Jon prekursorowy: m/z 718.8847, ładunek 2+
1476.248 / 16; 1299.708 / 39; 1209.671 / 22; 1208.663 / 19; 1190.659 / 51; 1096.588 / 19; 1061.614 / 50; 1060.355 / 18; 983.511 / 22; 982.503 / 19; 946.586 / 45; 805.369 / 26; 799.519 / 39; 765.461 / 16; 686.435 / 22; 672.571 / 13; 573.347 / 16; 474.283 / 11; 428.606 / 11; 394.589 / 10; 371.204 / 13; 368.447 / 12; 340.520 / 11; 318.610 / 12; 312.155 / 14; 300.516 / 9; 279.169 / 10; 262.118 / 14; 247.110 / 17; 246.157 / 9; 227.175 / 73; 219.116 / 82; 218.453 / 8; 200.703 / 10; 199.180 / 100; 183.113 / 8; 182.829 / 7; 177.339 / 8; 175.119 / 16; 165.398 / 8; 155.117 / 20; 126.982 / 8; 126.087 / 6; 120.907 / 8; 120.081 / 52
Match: M(ox)VEDFLLVLWR - 0.99
Modified residues: oxidation on M1
Molecular formula: C68H105N15O17S
Intensity explained: 42%
Bond coverage: 8 of 10
Protein match: Phage tail protein (THSYN_15330, A0A2K8U9E4)
Protein positions: 560-570
Neutral mass: 1435.755 Da
Fragment assignments: 120.08 imm F; 175.12 y1+; 183.11 b2-CH4SO+; 219.12 a2+; 247.11 b2+; 312.16 b3-CH4SO+; 474.28 y3+; 573.35 y4+; 686.44 y5+; 799.52 y6+; 946.59 y7+; 1061.61 y8+; 1190.66 y9+

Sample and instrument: Organism of origin: Candidatus Thiodictyon syntrophicum str. Cad16. Recorded for this sample: strain: Cad16T; genome: GCA_002813775.1; material: cells from in situ dialysis bag culture; medium: autotrophic Pfennig's medium II; setting: Lake Cadagno chemocline, in situ. The digestion used trypsin. The instrument was Q Exactive, and the fragmentation method was HCD.